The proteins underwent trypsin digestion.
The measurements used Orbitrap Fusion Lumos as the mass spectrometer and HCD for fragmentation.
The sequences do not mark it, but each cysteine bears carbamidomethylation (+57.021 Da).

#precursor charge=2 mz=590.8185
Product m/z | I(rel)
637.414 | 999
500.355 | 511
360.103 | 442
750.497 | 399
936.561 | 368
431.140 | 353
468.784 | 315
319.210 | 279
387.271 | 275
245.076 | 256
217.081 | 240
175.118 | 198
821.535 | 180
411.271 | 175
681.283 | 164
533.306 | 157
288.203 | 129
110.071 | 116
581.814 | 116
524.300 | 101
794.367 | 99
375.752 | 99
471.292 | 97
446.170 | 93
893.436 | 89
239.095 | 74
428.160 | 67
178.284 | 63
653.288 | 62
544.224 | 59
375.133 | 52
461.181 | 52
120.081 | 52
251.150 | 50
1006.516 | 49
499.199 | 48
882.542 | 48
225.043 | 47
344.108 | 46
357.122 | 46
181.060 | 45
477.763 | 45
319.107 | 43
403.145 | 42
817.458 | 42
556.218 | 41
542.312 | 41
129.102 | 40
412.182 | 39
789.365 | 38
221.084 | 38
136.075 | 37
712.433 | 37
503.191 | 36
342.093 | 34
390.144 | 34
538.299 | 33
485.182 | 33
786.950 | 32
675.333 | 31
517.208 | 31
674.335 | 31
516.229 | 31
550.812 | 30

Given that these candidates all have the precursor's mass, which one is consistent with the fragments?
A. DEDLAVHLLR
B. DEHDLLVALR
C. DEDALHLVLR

The peptide is DEDALHLVLR (C). b and y ion matches: 14 for A, 8 for B and 21 for C.

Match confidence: secure
Fragment assignments: immonium H 110.071, y1 175.118, a2 217.081, b2 245.076, LH internal 251.150, y2 288.203, y5^2 319.210, b3-H2O 342.093, b3 360.103, y6^2 375.752, y3 387.271, a4 403.145, y7^2 411.271, b4 431.140, y8^2 468.784, y4 500.355, a5 516.229, y9-H2O^2 524.300, y9^2 533.306, b5 544.224, prec-H2O^2 581.814, y5 637.414, a6 653.288, b6 681.283, y6 750.497, b7 794.367, y7 821.535, b8 893.436, y8 936.561, b9 1006.516